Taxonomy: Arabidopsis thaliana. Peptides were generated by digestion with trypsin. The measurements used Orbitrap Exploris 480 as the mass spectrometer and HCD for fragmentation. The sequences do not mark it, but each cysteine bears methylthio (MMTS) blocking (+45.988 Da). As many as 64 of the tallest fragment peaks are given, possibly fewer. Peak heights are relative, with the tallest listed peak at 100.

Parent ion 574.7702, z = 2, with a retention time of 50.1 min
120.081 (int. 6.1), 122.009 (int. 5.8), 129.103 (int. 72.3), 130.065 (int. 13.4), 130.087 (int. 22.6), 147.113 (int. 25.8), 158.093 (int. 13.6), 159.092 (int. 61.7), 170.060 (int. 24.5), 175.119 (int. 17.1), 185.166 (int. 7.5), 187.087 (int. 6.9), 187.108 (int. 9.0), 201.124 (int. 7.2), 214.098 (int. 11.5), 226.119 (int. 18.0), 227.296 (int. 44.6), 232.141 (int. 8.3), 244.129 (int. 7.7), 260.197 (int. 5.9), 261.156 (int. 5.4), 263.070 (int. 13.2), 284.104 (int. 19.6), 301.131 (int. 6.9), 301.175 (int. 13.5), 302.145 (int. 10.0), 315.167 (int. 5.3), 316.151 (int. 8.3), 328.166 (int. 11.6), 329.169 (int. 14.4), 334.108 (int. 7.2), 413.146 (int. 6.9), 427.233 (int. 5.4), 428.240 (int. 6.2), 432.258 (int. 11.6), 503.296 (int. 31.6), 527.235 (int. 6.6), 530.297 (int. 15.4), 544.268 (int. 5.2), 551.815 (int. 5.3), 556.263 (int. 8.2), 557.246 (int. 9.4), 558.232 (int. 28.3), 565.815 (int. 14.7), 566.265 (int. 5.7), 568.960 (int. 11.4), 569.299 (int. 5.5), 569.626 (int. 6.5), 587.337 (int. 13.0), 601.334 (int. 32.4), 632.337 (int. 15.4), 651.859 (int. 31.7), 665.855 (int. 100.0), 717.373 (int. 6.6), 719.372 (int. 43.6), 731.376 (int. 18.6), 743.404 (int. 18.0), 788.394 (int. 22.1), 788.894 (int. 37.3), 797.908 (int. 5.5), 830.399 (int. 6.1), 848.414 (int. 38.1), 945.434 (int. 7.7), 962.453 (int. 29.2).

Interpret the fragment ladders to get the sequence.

Precursor: m/z 574.7702; charge: 2+; neutral mass: 1147.526 Da.

y ions, from the C-terminus, starting at water plus a proton (19.018):
y1 175.119: +156.101 = R
y2 232.141: +57.022 = G
y4 432.258: +200.117 = a gap, perhaps L/I + S, or T + V
y5 503.296: +71.038 = A
y6 632.337: +129.041 = E
y7 719.372: +87.035 = S
y8 848.414: +129.042 = E
y9 962.453: +114.039 = N
MH+ minus the last y ion: 186.08 = W

That gives WNESEA<200.117>GR; these steps do not settle the rest.

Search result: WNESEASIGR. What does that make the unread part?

SI accounts for the 200.117 gap (calc. 200.116).
Total: 1147.526 Da calculated, 1147.526 Da from the precursor.

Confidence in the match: near certain
Peaks accounted for: {"159.092": "immonium W", "719.372": "y7", "848.414": "y8", "503.296": "y5", "962.453": "y9", "284.104": "b2-17", "175.119": "y1", "632.337": "y6", "158.093": "y1-17", "432.258": "y4", "232.141": "y2", "945.434": "y9-17", "301.131": "b2", "413.146": "b3-17", "830.399": "y8-18"}